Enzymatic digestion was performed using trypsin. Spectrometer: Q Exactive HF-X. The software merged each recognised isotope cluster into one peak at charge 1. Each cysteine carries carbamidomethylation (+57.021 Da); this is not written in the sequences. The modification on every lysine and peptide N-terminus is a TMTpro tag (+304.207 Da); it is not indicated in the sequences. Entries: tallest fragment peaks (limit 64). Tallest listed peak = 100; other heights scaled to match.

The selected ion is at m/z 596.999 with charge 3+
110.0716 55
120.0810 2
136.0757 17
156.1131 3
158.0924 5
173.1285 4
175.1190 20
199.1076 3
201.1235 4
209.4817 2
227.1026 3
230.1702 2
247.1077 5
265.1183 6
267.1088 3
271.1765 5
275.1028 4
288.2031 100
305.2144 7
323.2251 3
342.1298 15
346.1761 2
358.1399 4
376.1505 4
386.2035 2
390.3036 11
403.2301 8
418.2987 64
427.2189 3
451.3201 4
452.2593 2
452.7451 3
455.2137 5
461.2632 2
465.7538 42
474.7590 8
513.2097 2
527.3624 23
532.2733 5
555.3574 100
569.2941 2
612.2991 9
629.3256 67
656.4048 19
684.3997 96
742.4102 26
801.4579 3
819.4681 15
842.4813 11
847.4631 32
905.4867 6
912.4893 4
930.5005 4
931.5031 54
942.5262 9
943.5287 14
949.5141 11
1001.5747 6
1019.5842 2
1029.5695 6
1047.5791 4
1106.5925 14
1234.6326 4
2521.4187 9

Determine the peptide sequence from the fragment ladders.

The precursor has m/z 596.999 and charge 3+, which gives a neutral mass of 1787.975 Da.

Beginning at water plus a proton (19.018), read the y ions from the C-terminus:
y1 175.1190: +156.1012 = R
y2 288.2031: +113.0841 = L/I
y3 403.2301: +115.0270 = D
y4 532.2733: +129.0432 = E
y5 629.3256: +97.0523 = P
y6 742.4102: +113.0846 = L/I
y8 942.5262: +200.1160 = a gap consistent with L/I + S, or T + V
y10 1234.6326: +292.1064 = a gap consistent with E + Y
Spacing between the final y ion and MH+: 554.35 = a gap consistent with H + L/I, after taking off the terminal +304.21

b series from the N-terminal end, starting value H+ (1.007):
b1 418.2987: +417.2914 = L/I with the terminal +304.21
b2 555.3574: +137.0587 = H
b3 684.3997: +129.0423 = E
b4 847.4631: +163.0634 = Y
b6 1047.5791: +200.1160 = a gap consistent with L/I + S, or T + V

So far the sequence reads LHEY{200.1160}LPEDLR, with masses in place of the unread parts. L is written for L/I.

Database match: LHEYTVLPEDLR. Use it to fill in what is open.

The gap of 200.1160 is TV, calculated 200.116.
Peptide mass: 1787.974 Da (calculated).

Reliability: near certain
Fragment ions: y(1) (175.12), y(2) (288.20), y(3) (403.23), y(4) (532.27), y(5) (629.33), y(6) (742.41), y(8) (942.53), y(10) (1234.63), b(1) (418.30), b(2) (555.36), b(3) (684.40), b(4) (847.46), b(5)²⁺ (474.76), b(6) (1047.58), y(1)-NH3 (158.09), y(2)-NH3 (271.18), y(3)-NH3 (386.20), y(5)-NH3 (612.30), b(5)-H2O (930.50), b(5)-H2O²⁺ (465.75), b(6)-H2O (1029.57), a(1) (390.30), a(2) (527.36), a(3) (656.40), a(4) (819.47), a(6) (1019.58), int. TV-CO (173.13), int. PE-CO (199.11), int. TV (201.12), int. PE (227.10), int. YT-H2O (247.11), int. YT (265.12), int. HE (267.11), int. PED (342.13), int. LPED (455.21), imm. H (110.07), imm. Y (136.08), whole tag (305.21)